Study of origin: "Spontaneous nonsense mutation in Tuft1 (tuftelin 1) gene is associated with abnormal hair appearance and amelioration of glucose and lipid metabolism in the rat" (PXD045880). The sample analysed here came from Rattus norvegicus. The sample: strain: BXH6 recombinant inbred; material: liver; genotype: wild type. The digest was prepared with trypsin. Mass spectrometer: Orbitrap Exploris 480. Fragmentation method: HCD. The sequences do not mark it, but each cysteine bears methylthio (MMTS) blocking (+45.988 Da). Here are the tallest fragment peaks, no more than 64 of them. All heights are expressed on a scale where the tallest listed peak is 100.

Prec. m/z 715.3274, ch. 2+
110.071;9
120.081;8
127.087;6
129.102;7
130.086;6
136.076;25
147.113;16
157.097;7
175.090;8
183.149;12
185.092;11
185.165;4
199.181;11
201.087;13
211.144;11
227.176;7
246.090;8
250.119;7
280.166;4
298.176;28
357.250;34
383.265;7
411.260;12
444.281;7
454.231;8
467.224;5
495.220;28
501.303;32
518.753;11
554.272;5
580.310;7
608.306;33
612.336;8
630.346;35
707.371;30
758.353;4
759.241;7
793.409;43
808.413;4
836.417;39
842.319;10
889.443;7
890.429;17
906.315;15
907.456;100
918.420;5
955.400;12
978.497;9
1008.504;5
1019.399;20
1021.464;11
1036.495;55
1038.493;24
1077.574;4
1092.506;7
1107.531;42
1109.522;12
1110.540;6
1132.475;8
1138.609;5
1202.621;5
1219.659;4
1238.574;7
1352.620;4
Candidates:
- SPLIIFSDCNM(ox)K (strong, 90%)
Modifications: oxidation on M11 | Calculated monoisotopic mass: 1428.6451 Da | Matched intensity: 19% | Bond coverage: 6 of 11 | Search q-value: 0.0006 | Source protein: 4-trimethylaminobutyraldehyde dehydrogenase (Aldh9a1, Q9JLJ3) | Organism: Rattus norvegicus
Peak labels: 298.176 = b3 | 1019.399 = y8 | 147.113 = y1 | 906.315 = y7 | 411.260 = b4 | 955.400 = y8-CH4SO | 185.092 = b2 | 842.319 = y7-CH4SO | 120.081 = imm F | 1132.475 = y9 | 383.265 = a4 | 129.102 = y1-H2O | 759.241 = y6 | 157.097 = a2 | 130.086 = y1-NH3 | 280.166 = b3-H2O